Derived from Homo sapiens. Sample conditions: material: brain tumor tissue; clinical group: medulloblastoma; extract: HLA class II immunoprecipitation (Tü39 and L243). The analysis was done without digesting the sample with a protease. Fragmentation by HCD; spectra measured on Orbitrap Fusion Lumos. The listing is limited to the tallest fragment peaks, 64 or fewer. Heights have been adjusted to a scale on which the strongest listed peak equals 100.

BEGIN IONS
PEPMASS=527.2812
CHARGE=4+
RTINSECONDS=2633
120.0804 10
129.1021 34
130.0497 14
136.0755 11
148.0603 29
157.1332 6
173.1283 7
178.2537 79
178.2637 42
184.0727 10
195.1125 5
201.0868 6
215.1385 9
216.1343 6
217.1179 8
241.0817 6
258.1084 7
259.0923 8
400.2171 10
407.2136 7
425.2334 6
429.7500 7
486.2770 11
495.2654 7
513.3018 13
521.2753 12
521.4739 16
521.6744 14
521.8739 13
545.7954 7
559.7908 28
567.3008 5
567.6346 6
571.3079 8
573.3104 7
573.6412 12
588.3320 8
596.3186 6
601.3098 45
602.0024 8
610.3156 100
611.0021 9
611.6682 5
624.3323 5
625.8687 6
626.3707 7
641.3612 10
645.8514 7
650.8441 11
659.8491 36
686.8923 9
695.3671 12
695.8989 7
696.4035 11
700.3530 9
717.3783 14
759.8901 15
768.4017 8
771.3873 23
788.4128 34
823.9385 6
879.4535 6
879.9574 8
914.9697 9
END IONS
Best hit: SRKNPKFMETVAEKALQE
How sure: 0.99
Other possibilities: n/a
Modified residues: none
Chemical formula: C91H152N26O29S
Theoretical neutral mass: 2105.0939 Da
Error: +0.8 ppm
Explained intensity: 54%
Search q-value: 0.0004
Protein match: Clusterin (CLU, P10909)
Protein positions: 424-441
Organism: Homo sapiens
Neutral mass: 2105.096 Da
Residues the ladder does not order: S1-N4, K6-F7
Fragment ions: b10²⁺ 610.3156 | b10-H2O²⁺ 601.3098 | b11²⁺ 659.8491 | y7 788.4128 | y1 148.0603 | b9²⁺ 559.7908 | y7-NH3 771.3873 | b13²⁺ 759.8901 | y1-H2O 130.0497 | y6 717.3783 | b12²⁺ 695.3671 | b15³⁺+i 573.6412 | b4 486.2770 | b11-H2O²⁺ 650.8441 | internal-AEKA 400.2171 | immonium F 120.0804 | b16³⁺ 611.0021 | y6-NH3 700.3530 | y2-NH3 259.0923 | y5-NH3 571.3079 | y5 588.3320 | b8²⁺ 495.2654 | y2-H2O 258.1084 | b7²⁺ 429.7500 | b10³⁺ 407.2136 | b15³⁺ 573.3104 | b14²⁺ 823.9385 | internal-AE 201.0868 | b5³⁺ 195.1125